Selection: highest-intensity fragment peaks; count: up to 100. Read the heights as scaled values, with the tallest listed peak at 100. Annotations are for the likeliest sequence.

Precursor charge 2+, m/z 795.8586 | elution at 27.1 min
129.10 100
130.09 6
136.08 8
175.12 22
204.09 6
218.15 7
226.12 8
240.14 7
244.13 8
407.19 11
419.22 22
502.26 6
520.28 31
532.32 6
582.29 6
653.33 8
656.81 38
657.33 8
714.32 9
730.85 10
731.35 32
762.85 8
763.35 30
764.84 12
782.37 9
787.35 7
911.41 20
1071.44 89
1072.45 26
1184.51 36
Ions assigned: y2+ (218.15), y4+ (419.22), y5+ (582.29), y6+ (653.33), y7+ (782.37), y8+ (911.41), y9+ (1071.44), y10+ (1184.51), y11++ (656.81), y12++ (714.32), b3+ (407.19), b4+ (520.28), y1-H2O+ (129.10), y1-NH3+ (130.09), b4-H2O+ (502.26), precursor-NH3++ (787.35), internal DK (244.13), imm. Y (136.08)
Top hit: YDKIC(cam)EEAYSNAK (prob. 0.99)
Molecular formula: C68H103N17O25S
Calculated monoisotopic mass: 1589.7032 Da
Mass error: -0.3 ppm
Backbone bonds with an ion: 10 of 12
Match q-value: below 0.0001
Observed mass: 1589.703 Da

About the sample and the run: The biological source of the sample is Nasonia vitripennis. Digestion protease: trypsin. The mass spectrometer used for acquisition was Q Exactive HF.